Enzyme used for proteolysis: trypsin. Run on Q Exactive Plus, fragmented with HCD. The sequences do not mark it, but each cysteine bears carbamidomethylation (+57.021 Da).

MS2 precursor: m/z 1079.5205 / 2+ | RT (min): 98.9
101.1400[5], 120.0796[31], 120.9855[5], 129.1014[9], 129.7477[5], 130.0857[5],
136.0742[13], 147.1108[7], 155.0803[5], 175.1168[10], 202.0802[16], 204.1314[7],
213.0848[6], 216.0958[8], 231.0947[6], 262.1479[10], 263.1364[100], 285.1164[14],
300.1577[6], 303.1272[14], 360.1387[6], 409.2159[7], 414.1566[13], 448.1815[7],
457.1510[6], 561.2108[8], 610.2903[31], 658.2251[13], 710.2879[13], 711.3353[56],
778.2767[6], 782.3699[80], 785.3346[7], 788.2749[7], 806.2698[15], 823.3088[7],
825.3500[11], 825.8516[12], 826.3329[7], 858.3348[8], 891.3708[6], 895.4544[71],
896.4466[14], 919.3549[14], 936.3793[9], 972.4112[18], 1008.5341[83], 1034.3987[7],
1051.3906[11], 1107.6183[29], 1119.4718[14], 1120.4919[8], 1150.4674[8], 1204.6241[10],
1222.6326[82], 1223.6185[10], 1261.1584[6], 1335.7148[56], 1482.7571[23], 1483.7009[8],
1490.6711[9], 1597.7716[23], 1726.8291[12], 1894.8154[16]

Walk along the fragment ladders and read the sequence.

The 2+ precursor ion, m/z 1079.5205, has neutral mass 2157.026 Da.

y series, read from the C-terminus, starting from water plus a proton (19.018):
y1 175.1168: +156.0990 = R
y2 262.1479: +87.0311 = S
y3 409.2159: +147.0680 = F
y5 610.2903: +201.0744 = a gap that fits N + S (order open)
y6 711.3353: +101.0450 = T
y7 782.3699: +71.0346 = A
y8 895.4544: +113.0845 = L/I
y9 1008.5341: +113.0797 = L/I
y10 1107.6183: +99.0842 = V
y11 1222.6326: +115.0143 = D
y12 1335.7148: +113.0822 = L/I
Whole peptide (MH+) minus the last y ion: 822.32 = a gap, left open

b series, reading in from the N-terminus, initial value a proton (1.007):
b2 202.0802: +201.0729 = a gap that fits N + S (order open)
b3 303.1272: +101.0470 = T
b5 561.2108: +258.0836 = a gap consistent with E + E
b7 823.3088: +262.0980 = a gap that fits D + F, or M + M (order open)
b8 936.3793: +113.0705 = L/I
b10 1150.4674: +214.0881 = a gap that fits D + V (order open)

Sequence with mass gaps: <gap 201.0729>T<gap 258.0836><gap 262.0980>LDVLLAT<gap 201.0744>FSR. Read L as L or I.

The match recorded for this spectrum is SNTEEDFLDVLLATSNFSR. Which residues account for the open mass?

SN weighs 201.075, for the gap of 201.0729.
EE weighs 258.085, for the gap of 258.0836.
DF weighs 262.095, for the gap of 262.0980.
SN weighs 201.075, for the gap of 201.0744.
Calculated mass 2157.023 Da; observed 2157.026 Da.

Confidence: very high, 99%
Fragment ions: 175.1168 (y1) | 262.1479 (y2) | 409.2159 (y3) | 610.2903 (y5) | 711.3353 (y6) | 782.3699 (y7) | 895.4544 (y8) | 1008.5341 (y9) | 1107.6183 (y10) | 1222.6326 (y11) | 1335.7148 (y12) | 1726.8291 (y15) | 202.0802 (b2) | 303.1272 (b3) | 561.2108 (b5) | 823.3088 (b7) | 936.3793 (b8) | 1150.4674 (b10) | 1204.6241 (y11-H2O) | 285.1164 (b3-H2O) | 414.1566 (b4-H2O) | 658.2251 (b6-H2O) | 806.2698 (b7-NH3) | 919.3549 (b8-NH3) | 1034.3987 (b9-NH3) | 213.0848 (TE-H2O internal) | 216.0958 (NT internal) | 231.0947 (TE internal) | 360.1387 (TEE internal) | 120.0796 (immonium F)